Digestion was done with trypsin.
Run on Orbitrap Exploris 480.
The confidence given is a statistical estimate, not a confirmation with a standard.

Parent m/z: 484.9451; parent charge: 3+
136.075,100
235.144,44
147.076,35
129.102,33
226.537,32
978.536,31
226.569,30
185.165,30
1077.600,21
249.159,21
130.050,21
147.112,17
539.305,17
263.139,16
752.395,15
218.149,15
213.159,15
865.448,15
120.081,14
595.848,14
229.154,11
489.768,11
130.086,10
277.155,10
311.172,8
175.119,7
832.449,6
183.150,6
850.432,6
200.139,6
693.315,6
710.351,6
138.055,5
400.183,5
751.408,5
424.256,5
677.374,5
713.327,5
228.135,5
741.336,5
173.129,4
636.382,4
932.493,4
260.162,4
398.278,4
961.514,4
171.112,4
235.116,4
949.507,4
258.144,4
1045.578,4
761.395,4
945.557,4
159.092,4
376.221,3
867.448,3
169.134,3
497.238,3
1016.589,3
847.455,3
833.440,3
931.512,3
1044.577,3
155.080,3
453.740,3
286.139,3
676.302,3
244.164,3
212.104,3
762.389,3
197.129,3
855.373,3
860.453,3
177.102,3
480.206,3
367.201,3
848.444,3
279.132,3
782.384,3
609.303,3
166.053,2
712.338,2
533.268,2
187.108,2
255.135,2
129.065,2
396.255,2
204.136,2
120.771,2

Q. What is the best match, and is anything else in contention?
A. VYIVLNDRYVAK (very strong, 99%)

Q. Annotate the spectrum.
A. 129.102 y1-H2O | 130.086 y1-NH3 | 136.075 imm Y | 147.112 y1 | 171.112 internal VA | 185.165 internal IV-CO | 200.139 y2-H2O | 213.159 internal IV | 218.149 y2 | 228.135 internal LN | 235.144 a2 | 249.159 internal YI-CO | 263.139 b2 | 277.155 internal YI | 367.201 y6-H2O²⁺ | 376.221 b3 | 489.768 y8²⁺ | 539.305 y9²⁺ | 595.848 y10²⁺ | 636.382 y5 | 677.374 y11²⁺ | 751.408 y6 | 865.448 y7 | 961.514 y8-NH3 | 978.536 y8 | 1077.600 y9